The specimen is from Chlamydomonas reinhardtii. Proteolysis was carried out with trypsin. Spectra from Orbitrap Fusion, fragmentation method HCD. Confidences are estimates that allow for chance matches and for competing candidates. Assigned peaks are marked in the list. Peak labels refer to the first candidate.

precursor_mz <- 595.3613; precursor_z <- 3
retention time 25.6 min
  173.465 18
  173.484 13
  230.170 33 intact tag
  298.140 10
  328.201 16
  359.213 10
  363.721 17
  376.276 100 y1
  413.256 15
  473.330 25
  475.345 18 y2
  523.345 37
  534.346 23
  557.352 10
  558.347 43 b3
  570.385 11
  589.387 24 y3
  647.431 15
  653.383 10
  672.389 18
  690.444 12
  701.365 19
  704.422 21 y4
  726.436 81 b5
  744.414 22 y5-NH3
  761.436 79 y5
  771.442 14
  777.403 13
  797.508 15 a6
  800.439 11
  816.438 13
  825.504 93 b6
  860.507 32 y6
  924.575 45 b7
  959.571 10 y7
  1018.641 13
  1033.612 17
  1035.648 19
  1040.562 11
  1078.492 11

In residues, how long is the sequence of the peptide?
Number of residues: 13.

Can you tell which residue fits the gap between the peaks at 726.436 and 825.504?
Peak-to-peak difference 99.068; matches valine (V), residue mass 99.068.

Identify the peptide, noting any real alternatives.
(tmt)-TNLPAVVVGDNVK(tmt) (prob. 99%)

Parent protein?
Uncharacterized protein (CHLRE_17g734450v5, A8IW44), residues 41 to 53.

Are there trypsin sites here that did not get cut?
Zero missed sites.